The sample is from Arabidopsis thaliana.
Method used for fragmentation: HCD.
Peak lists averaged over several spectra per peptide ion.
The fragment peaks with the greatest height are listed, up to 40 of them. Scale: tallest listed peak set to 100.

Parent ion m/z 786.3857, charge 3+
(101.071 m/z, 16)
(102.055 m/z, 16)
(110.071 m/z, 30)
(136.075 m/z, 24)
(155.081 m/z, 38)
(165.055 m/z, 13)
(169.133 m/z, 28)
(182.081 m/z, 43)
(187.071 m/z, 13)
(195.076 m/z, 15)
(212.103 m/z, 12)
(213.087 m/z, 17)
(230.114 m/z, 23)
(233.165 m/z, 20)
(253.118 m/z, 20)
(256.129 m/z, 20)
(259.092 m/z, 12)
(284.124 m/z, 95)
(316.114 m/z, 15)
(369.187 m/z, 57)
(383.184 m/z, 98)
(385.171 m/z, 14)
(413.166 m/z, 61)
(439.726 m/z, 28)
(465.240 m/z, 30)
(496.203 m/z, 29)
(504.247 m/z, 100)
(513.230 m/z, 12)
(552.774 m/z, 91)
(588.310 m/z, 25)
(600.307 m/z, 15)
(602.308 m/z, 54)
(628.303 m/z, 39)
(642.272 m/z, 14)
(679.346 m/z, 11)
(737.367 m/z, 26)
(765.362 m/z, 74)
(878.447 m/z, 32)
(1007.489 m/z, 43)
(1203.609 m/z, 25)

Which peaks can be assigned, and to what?
182.081	y1 +Y
253.118	y2 +A
465.240	b1 +(+304.21)-C(+57.02)
628.303	b2 +Y
765.362	b3 +H
383.184	b3^2+
878.447	b4 +I
439.726	b4^2+
1007.489	b5 +E
504.247	b5^2+
552.774	b6^2+ +P
1203.609	b7 +V
602.308	b7^2+
679.346	b9^2+ +PG
600.307	a2
737.367	a3
155.081	int(PG)
187.071	int(GE)
212.103	int(TQ-H2O)
230.114	int(TQ)
259.092	int(EE)
284.124	int(PGE)
316.114	int(GEE)
413.166	int(PGEE)
642.272	int(PGEETQ)
101.071	immonium Q
102.055	immonium E
110.071	immonium H
136.075	immonium Y

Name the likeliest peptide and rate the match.
(+304.21)-C(+57.02)YHIEPVPGEETQFIAY
Conf.: almost certain

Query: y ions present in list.
y1 and y2.

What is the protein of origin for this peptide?
Ribulose bisphosphate carboxylase large chain (rbcL, O03042), residues 84 to 100.

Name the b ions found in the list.
b1, b2, b3, b4, b5, b6, b7 and b9.

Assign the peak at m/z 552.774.
That peak, m/z 552.774, is b6^2+: the first 6 residues (CYHIEP), charge 2+.